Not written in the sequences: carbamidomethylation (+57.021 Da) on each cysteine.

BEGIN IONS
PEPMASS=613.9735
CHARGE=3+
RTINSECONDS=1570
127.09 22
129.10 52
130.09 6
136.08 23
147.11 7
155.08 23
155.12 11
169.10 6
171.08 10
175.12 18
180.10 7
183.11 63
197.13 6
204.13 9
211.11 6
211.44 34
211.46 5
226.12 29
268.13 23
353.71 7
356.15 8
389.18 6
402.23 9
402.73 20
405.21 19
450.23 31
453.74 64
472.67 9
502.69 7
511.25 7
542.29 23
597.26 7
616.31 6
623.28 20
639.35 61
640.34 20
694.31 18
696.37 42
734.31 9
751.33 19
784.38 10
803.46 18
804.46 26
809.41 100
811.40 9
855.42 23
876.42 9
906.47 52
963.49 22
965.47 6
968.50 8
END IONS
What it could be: {"VGPPGSNGNPGPP[Oxidation]GPPGPSGK": 0.40}
Neutral mass: 1838.899 Da
Marked peaks: 127.09: internal-GP-CO | 129.10: a2 | 130.09: y1-NH3 | 147.11: y1 | 155.08: internal-GP | 171.08: internal-P[Oxidation]G | 183.11: internal-PP[Oxidation]-CO | 204.13: y2 | 211.11: internal-PP[Oxidation] | 268.13: internal-GPP[Oxidation] | 356.15: internal-PGSN | 405.21: y9²⁺ | 453.74: y10²⁺ | 542.29: y6 | 616.31: y14²⁺ | 639.35: y7 | 696.37: y8 | 809.41: y9 | 906.47: y10 | 963.49: y11

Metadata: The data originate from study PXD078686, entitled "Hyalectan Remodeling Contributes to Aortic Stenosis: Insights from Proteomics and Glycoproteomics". Species sampled: Homo sapiens. Sample conditions: material: aortic valve leaflet; extract: 4 M guanidine hydrochloride extract (core matrisome), deglycosylated. Cleavage enzyme: trypsin. Precursors were fragmented using HCD; instrument: Q Exactive HF.